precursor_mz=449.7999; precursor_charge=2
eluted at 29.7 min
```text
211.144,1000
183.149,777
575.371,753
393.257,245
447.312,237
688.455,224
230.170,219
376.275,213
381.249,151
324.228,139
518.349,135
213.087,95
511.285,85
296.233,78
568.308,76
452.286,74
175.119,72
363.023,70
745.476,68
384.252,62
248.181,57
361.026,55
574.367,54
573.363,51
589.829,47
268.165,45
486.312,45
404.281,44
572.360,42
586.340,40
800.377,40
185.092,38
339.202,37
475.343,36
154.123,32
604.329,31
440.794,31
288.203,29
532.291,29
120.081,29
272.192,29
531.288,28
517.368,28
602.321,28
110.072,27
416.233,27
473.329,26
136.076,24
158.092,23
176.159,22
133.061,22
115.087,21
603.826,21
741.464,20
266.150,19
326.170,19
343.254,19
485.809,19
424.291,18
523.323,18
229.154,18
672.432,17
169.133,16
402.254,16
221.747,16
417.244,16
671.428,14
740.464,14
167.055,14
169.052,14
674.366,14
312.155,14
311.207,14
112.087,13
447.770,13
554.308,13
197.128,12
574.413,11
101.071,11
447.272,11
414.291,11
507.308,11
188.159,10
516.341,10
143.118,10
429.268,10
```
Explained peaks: 376.275 (y1), 447.312 (y2), 688.455 (y5), 393.257 (y6^2), 211.144 (b2), 452.286 (b5), 523.323 (b6), 671.428 (y5-17), 183.149 (a2), 424.291 (a5), 440.794 (precursor-18^2), 339.202 (int(PALG)), 230.170 (cleaved tag)
Assignment: LPALGAK(+229.16) [uncertain, 40%]; or LPLAGAK(+229.16) [outside chance, 35%]

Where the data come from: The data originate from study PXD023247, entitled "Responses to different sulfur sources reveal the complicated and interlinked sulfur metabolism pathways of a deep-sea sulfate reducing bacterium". The biological material was derived from Oceanidesulfovibrio marinus. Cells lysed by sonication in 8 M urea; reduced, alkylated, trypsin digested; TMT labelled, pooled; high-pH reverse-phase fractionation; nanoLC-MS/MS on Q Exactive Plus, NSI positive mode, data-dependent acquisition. The digesting enzyme was trypsin. Spectra were acquired by HCD fragmentation; the instrument was Q Exactive Plus.